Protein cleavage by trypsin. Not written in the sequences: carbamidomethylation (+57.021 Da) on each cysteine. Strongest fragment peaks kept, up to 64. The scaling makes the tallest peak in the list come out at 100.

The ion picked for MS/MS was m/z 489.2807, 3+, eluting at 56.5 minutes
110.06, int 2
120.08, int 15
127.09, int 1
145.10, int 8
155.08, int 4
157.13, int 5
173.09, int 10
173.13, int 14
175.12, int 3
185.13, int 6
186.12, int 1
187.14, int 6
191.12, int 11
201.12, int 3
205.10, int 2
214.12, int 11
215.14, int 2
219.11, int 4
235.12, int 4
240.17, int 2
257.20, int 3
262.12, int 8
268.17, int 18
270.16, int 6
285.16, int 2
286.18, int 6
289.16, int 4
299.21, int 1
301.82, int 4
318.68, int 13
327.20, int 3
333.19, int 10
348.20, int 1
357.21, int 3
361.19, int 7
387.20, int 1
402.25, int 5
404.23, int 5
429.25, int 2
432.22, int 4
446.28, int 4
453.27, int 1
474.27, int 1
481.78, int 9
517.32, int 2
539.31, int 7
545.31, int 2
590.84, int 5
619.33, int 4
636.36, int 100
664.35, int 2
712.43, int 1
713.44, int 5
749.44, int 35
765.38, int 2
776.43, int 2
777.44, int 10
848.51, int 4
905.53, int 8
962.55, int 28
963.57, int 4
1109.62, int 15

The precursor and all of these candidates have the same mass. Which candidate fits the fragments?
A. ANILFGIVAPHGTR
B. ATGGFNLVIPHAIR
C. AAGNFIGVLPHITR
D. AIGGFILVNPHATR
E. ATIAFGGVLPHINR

Candidate E.

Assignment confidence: 0.99
Identified fragments: 175.12 = y1; 289.16 = y2; 402.25 = y3; 539.31 = y4; 270.16 = y4 2+; 636.36 = y5; 318.68 = y5 2+; 749.44 = y6; 848.51 = y7; 905.53 = y8; 453.27 = y8 2+; 962.55 = y9; 481.78 = y9 2+; 1109.62 = y10; 590.84 = y11 2+; 173.09 = b2; 286.18 = b3; 357.21 = b4; 619.33 = y5-NH3; 155.08 = b2-H2O; 268.17 = b3-H2O; 145.10 = a2; 157.13 = internal-IA-CO; 185.13 = internal-IA; 187.14 = internal-TI-CO; 191.12 = internal-AF-CO; 205.10 = internal-FG; 214.12 = internal-GGV; 215.14 = internal-TI; 219.11 = internal-AF; 235.12 = internal-PH; 262.12 = internal-FGG; 327.20 = internal-GGVL; 348.20 = internal-LPH; 361.19 = internal-FGGV; 120.08 = immonium F